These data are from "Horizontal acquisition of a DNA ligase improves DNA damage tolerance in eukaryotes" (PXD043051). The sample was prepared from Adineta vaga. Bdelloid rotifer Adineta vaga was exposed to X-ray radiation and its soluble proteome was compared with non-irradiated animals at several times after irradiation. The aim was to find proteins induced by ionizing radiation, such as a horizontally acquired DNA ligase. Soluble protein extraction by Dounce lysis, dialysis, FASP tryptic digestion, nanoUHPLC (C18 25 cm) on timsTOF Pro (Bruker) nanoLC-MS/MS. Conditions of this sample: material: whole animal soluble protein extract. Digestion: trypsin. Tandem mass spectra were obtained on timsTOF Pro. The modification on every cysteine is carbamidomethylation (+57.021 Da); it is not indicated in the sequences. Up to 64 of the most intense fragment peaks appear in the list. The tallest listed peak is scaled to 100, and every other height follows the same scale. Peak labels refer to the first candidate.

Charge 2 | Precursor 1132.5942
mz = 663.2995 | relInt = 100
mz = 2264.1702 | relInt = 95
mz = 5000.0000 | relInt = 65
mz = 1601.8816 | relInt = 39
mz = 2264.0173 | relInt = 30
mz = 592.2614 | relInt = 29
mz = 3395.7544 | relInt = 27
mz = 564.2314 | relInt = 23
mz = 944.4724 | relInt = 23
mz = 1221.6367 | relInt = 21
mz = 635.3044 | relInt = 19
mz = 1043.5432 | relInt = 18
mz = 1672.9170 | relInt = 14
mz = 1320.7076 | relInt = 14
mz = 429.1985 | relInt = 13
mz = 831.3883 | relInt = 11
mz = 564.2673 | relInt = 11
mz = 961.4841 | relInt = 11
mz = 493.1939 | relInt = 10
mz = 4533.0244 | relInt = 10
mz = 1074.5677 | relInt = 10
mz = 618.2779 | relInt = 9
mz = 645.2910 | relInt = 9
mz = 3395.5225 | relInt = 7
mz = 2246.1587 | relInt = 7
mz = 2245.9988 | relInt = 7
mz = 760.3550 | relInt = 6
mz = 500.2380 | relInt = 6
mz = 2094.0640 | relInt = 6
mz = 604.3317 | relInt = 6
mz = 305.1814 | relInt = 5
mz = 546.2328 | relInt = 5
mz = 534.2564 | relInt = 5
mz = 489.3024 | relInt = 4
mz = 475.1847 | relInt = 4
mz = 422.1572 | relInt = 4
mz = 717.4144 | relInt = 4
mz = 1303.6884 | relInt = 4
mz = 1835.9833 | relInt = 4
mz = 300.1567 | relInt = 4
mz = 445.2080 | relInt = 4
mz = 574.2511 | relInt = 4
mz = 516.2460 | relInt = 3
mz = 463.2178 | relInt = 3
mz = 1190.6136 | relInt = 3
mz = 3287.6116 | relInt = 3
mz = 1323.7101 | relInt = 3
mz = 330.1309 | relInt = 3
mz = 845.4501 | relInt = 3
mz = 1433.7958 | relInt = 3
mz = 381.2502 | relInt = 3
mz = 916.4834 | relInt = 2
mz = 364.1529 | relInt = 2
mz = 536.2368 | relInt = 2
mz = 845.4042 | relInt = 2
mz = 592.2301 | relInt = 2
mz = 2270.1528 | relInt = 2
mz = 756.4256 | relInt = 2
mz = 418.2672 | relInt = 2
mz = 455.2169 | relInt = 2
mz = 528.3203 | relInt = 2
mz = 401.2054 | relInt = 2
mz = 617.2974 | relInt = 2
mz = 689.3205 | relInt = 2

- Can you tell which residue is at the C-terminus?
  Lysine, K.

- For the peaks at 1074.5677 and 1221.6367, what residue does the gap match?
  Measured gap 147.0690 versus residue mass 147.0684: a match to phenylalanine (F).

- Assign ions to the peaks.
  y3 +GTK (305.1814); y4 +I (418.2672); y5 +A (489.3024); y6 +D (604.3317); y7 +I (717.4144); y9 +DE (961.4841); y10 +I (1074.5677); y11 +F (1221.6367); y12 +V (1320.7076); y13 +I (1433.7958); y15 +PA (1601.8816); y16 +A (1672.9170); y17 +Y (1835.9833); y19 +EE (2094.0640); b3 +VAE (300.1567); b4 +E (429.1985); b5 +Y (592.2614); b6 +A (663.2995); b7 +P (760.3550); b8 +A (831.3883); b9 +I (944.4724); b10 +V (1043.5432); b11 +F (1190.6136); b12 +I (1303.6884); b5-H2O (574.2511); b6-H2O (645.2910); a4 (401.2054); a5 (564.2673); a6 (635.3044); a9 (916.4834); precursor (2264.1702); internal AEE (330.1309); internal EYA (364.1529); internal PAIV (381.2502); internal EEY (422.1572); internal AEEY (493.1939); internal PAIVF (528.3203)

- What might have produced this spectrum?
  VAEEYAPAIVFIDEIDAIGTK [99%]

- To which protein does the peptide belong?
  AAA+ ATPase domain-containing protein (BJG266_LOCUS24961, A0A815JFK2, Adineta steineri), residues 271 to 291; the same sequence is also encoded elsewhere (other genes: 2).